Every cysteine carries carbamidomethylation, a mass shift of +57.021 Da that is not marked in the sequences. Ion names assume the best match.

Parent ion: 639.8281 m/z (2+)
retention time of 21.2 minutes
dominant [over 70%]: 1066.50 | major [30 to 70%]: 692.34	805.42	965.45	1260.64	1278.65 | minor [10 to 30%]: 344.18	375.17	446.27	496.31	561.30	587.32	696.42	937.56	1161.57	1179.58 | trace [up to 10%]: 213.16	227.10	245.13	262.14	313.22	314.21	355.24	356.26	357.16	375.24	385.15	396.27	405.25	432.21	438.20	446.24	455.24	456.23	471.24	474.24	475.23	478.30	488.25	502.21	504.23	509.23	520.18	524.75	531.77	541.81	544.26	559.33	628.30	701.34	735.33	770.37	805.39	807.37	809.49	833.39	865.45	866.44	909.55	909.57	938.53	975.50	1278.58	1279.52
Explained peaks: 375.24: y3+, 446.27: y4+, 561.30: y5+, 692.34: y6+, 805.42: y7+, 965.45: y8+, 1066.50: y9+, 1179.58: y10+, 314.21: b3+, 474.24: b4+, 587.32: b5+, 833.39: b7+, 245.13: y2-NH3+, 524.75: y9-H2O++, 1161.57: y10-H2O+, 456.23: b4-H2O+, 446.24: a4+, 559.33: a5+, 805.39: a7+, 1278.65: precursor+, 375.17: internal LTC, 488.25: internal LTCL
Best candidate: VLTCLMDALSR
Estimated probability: 0.99
Molecular formula: C53H95N15O17S2
Calculated mass: 1277.6472 Da
Share of listed intensity explained: 66%
Bonds covered: 8 of 10
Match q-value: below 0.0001
Species: Akkermansia muciniphila
Order taken from the database: L9-R11

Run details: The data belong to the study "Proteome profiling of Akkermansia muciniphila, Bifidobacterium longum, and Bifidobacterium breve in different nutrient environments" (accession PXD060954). The origin of the sample is Akkermansia muciniphila ATCC BAA-835. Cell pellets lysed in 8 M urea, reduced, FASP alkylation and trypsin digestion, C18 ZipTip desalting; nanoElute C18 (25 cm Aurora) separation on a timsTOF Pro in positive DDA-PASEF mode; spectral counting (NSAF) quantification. Sample conditions: strain: ATCC BAA-835; treatment: monoculture; medium: BHI base medium; material: cell pellet; time: 24 h. Proteins were digested with trypsin. Recorded on timsTOF Pro.